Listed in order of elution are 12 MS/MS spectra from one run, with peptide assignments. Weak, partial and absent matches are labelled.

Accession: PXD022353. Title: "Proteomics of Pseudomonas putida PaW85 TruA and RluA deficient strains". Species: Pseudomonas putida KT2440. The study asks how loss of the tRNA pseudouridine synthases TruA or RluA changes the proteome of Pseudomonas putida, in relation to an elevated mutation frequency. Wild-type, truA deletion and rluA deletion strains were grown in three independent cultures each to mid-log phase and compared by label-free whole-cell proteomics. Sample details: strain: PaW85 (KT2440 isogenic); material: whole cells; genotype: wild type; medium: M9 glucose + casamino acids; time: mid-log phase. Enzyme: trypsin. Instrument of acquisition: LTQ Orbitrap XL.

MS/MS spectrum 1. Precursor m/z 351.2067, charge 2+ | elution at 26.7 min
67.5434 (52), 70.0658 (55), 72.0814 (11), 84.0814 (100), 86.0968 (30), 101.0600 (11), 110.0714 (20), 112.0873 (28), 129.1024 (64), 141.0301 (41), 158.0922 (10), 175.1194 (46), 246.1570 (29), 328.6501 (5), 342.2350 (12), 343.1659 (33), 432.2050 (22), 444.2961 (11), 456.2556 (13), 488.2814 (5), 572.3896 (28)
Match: KAQGAAR 0.45
Neutral mass: 700.399 Da
Interpreted peaks:
84.0814	imm(K-NH3)
112.0873	imm(R-NH3)
158.0922	y1-NH3
175.1194	y1
246.1570	y2
456.2556	b5

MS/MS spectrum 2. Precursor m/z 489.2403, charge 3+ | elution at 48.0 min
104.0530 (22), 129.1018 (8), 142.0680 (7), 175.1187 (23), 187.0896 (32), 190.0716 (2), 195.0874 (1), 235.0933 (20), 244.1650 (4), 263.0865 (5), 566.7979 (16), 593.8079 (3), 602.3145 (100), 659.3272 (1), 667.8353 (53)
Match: MMAAC(cam)REELAKR 0.80; or MMAAC(cam)RDVLDKR 0.05
Different peptides fit this precursor.
Neutral mass: 1464.699 Da
Interpreted peaks for the leading candidate:
104.0530	imm(M)
175.1187	y1
235.0933	a2
263.0865	b2
566.7979	y9++
593.8079	y10-NH3++
602.3145	y10++
659.3272	y11-NH3++
667.8353	y11++

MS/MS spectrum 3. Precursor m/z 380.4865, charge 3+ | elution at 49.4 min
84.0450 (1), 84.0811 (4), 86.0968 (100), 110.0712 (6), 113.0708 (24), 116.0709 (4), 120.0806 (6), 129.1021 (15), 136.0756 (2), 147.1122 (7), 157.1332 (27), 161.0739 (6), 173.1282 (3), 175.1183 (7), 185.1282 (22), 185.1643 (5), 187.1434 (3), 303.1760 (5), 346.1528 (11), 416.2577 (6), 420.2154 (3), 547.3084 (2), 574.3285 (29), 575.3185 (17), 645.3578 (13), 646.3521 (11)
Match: not identified
Neutral mass: 1138.438 Da

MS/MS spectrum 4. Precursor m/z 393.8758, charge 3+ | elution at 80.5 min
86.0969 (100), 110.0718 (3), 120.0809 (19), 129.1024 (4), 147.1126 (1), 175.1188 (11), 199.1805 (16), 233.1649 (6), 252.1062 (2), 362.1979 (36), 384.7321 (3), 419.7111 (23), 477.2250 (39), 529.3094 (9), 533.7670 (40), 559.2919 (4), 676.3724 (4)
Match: ILDDFSTGRR 0.95
PTMs: none
Neutral mass: 1178.606 Da
Interpreted peaks:
86.0969	imm(L/I)
120.0809	imm(F)
175.1188	y1
199.1805	a2
362.1979	y6++
419.7111	y7++
477.2250	y8++
533.7670	y9++
559.2919	y5-NH3

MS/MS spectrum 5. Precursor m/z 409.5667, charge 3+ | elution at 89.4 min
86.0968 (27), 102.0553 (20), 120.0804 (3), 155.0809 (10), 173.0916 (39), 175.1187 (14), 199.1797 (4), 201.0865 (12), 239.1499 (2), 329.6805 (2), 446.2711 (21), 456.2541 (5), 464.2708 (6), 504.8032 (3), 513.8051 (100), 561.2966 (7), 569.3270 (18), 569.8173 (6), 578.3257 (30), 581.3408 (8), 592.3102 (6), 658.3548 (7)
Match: VVQEIPETRR 0.15; or PGSLQGLQLGTR 0.15
Different peptides fit this precursor.
Neutral mass: 1225.678 Da
Interpreted peaks for the leading candidate:
86.0968	imm(L/I)
102.0553	imm(E)
175.1187	y1
329.6805	y5++
456.2541	b4
569.3270	b5
658.3548	y5

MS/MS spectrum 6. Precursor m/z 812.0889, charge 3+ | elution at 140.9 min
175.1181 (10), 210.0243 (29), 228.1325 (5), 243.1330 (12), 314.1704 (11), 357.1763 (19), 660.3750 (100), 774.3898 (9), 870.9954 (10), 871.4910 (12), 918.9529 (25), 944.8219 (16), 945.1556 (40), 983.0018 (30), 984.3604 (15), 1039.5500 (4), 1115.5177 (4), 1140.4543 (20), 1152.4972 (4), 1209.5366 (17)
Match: no confident match
Neutral mass: 2433.245 Da

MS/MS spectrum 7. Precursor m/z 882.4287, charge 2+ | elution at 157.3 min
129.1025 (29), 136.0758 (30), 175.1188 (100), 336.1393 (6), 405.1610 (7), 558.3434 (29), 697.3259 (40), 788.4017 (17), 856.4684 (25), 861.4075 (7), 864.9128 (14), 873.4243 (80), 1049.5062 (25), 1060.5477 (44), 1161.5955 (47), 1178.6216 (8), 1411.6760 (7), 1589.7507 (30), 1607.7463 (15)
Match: GMFSYTGFSVEQVRR 0.90
PTMs: none
Neutral mass: 1762.843 Da
Interpreted peaks:
136.0758	imm(Y)
175.1188	y1
336.1393	b3
405.1610	b4-H2O
558.3434	y4
788.4017	y13++
856.4684	y7-NH3
873.4243	precursor-H2O++
1060.5477	y9-NH3
1161.5955	y10-NH3
1178.6216	y10
1411.6760	y12-NH3
1589.7507	b14

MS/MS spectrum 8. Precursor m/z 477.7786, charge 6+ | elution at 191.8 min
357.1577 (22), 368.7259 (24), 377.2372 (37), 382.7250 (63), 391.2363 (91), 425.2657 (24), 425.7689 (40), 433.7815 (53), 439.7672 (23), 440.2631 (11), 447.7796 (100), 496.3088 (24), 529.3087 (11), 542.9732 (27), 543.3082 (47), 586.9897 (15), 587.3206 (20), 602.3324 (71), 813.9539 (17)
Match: TRKPANLIPLMTLLREHFKPMQVK 0.60
Neutral mass: 2860.628 Da
Interpreted peaks:
357.1577	int(PMQ)
382.7250	b7-NH3++
391.2363	b7++
447.7796	b8++
496.3088	b9++
542.9732	y13+++
543.3082	y13+++ 13C
602.3324	y5
813.9539	y13++

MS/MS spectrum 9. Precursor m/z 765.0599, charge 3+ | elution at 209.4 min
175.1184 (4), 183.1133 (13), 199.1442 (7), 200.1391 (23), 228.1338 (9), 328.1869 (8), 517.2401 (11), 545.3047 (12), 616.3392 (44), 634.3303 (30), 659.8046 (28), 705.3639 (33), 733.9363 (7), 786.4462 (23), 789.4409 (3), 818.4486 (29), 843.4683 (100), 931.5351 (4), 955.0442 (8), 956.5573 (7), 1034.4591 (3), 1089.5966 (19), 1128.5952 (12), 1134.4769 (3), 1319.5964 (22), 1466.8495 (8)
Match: unidentified
Neutral mass: 2292.158 Da

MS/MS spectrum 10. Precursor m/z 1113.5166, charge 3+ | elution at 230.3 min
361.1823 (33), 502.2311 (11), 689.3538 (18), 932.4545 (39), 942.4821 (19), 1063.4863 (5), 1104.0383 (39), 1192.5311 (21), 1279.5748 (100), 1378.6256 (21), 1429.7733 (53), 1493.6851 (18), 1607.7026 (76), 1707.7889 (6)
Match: no confident match
Neutral mass: 3337.528 Da

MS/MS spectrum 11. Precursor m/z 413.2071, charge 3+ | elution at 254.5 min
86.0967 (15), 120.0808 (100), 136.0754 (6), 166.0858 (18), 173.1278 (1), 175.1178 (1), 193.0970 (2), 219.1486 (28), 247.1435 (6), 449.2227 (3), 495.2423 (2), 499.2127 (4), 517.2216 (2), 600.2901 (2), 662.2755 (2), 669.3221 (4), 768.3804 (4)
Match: no confident match
Neutral mass: 1236.599 Da

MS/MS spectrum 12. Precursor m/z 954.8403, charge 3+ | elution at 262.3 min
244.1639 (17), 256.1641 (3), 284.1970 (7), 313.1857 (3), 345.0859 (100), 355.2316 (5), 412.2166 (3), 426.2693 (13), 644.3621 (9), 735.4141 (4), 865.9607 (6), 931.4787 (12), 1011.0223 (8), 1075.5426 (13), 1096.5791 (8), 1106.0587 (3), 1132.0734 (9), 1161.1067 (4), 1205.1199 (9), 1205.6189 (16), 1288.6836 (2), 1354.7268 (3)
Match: unassigned
Neutral mass: 2861.499 Da